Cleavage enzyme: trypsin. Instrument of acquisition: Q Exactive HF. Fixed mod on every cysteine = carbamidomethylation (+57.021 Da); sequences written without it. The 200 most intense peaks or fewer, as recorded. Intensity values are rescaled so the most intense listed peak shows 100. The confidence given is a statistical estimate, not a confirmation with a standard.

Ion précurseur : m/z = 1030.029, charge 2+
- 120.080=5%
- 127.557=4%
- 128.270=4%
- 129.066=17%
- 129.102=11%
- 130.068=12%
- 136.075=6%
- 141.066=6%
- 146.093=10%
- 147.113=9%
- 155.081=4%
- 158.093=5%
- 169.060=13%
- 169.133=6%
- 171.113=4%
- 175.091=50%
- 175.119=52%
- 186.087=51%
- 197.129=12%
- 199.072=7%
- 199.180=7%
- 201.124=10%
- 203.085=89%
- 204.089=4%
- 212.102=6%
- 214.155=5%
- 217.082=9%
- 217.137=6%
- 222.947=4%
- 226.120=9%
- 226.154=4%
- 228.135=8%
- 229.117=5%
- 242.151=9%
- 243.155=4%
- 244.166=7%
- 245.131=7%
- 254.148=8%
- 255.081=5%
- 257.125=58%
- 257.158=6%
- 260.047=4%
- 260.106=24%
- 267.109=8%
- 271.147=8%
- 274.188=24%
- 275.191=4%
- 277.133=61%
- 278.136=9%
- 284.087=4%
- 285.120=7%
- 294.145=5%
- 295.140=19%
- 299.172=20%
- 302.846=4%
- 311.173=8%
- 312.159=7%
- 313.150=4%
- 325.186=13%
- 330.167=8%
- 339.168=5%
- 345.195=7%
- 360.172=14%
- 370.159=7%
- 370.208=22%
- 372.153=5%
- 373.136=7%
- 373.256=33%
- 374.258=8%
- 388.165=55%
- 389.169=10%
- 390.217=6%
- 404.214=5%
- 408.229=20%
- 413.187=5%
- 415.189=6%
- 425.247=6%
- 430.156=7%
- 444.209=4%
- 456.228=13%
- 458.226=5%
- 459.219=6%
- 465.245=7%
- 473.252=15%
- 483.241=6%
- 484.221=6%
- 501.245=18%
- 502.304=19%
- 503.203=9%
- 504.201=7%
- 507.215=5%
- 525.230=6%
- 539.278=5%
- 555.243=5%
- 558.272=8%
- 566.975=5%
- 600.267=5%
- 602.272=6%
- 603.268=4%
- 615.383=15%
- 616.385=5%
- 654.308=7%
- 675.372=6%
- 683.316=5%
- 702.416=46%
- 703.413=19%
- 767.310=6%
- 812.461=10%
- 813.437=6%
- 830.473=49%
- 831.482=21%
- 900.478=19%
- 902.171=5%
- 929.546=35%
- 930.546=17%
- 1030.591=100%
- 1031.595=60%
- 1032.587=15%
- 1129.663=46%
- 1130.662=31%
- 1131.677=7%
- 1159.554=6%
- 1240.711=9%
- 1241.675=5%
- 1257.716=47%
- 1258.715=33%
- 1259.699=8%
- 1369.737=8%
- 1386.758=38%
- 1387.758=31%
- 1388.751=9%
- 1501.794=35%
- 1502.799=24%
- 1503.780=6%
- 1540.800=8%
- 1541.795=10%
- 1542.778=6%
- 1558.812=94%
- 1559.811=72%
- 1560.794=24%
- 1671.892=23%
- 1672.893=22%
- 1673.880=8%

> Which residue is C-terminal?
R (arginine).

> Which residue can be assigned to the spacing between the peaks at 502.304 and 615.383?
The distance between the peaks is 113.079, which fits the residue mass of leucine or isoleucine (L/I), 113.084.

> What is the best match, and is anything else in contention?
MAGQLGN(+0.98)EQVTVQSLEVVR
Match confidence: 99%
Alternatives: -

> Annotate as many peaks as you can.
- 1558.812: y(14)
- 203.085: b(2)
- 1559.811: y(14) M+1
- 257.125: internal AGQ
- 388.165: b(4)
- 175.119: y(1)
- 186.087: internal GQ
- 175.091: a(2)
- 830.473: y(7)
- 1257.716: y(11)
- 702.416: y(6)
- 1129.663: y(10)
- 1386.758: y(12)
- 1501.794: y(13)
- 929.546: y(8)
- 373.256: y(3)
- 1258.715: y(11) M+1
- 1130.662: y(10) M+1
- 1387.758: y(12) M+1
- 1502.799: y(13) M+1
- 260.106: b(3)
- 274.188: y(2)
- 1671.892: y(15)
- 370.208: internal AGQL
- 1672.893: y(15) M+1
- 831.482: y(7) M+1
- 299.172: internal GQL
- 502.304: y(4)
- 900.478: y(16)++
- 501.245: b(5)
- 930.546: y(8) M+1
- 129.066: internal AG
- 473.252: a(5)
- 615.383: y(5)
- 360.172: a(4)
- 1541.795: y(14)-NH3
- 201.124: internal VT
- 812.461: y(7)-H2O
- 389.169: b(4) M+1
- 242.151: internal QL
- 1388.751: y(12) M+2
- 558.272: b(6)
- 330.167: internal SLE
- 1540.800: y(14)-H2O
- 374.258: y(3) M+1
- 1369.737: y(12)-NH3
- 228.135: internal QV
- 373.136: internal N(+0.98)EQ
- 430.156: internal GN(+0.98)EQ
- 370.159: b(4)-H2O
- 484.221: b(5)-NH3
- 257.158: y(2)-NH3
- 483.241: b(5)-H2O
- 214.155: internal QL-CO
- 158.093: y(1)-NH3
- 229.117: internal EV
- 458.226: internal EQVT
- 616.385: y(5) M+1
- 204.089: b(2) M+1
- 275.191: y(2) M+1
- 171.113: internal LG